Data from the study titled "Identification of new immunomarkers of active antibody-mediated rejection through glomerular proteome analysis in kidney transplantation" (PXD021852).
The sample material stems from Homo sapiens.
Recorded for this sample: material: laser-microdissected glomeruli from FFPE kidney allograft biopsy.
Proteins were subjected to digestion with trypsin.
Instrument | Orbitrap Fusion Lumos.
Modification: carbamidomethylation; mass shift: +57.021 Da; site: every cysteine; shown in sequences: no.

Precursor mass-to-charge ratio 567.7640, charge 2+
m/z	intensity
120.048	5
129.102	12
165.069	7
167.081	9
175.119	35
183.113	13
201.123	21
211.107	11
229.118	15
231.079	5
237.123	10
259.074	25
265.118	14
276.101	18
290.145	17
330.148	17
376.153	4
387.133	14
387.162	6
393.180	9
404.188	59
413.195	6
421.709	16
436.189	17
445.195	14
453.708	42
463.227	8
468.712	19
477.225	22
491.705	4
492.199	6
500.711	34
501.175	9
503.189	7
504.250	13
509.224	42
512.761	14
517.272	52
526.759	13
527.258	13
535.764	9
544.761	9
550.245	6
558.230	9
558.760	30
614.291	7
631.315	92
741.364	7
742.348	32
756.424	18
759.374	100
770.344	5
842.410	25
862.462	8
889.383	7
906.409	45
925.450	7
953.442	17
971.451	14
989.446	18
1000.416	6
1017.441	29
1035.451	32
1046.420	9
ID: VT[+27.9949]M[+15.9949]QNLNDR
Assignment confidence: moderate
Other possibilities: [+27.9949]-VTM[+15.9949]QNLNDR (very low)
The peaks do not settle the modification site.
Precursor neutral mass: 1133.513 Da
Annotated peaks (top candidate):
y1: 175.12
a2: 201.12
b2-H2O: 211.11
b2: 229.12
int. M[+15.9949]Q: 276.10
y2: 290.15
b3: 376.15
y3-NH3: 387.16
y3: 404.19
y7-CH4SO++: 421.71
y7-NH3++: 445.20
y7++: 453.71
y8-H2O++: 509.22
y4: 517.27
p-CH4SO++: 535.76
p-H2O++: 558.76
y5-NH3: 614.29
y5: 631.32
y6-H2O: 741.36
y6-NH3: 742.35
y6: 759.37
y7-CH4SO: 842.41
y7-NH3: 889.38
y7: 906.41
y8-CH4SO: 971.45
y8-H2O: 1017.44
y8: 1035.45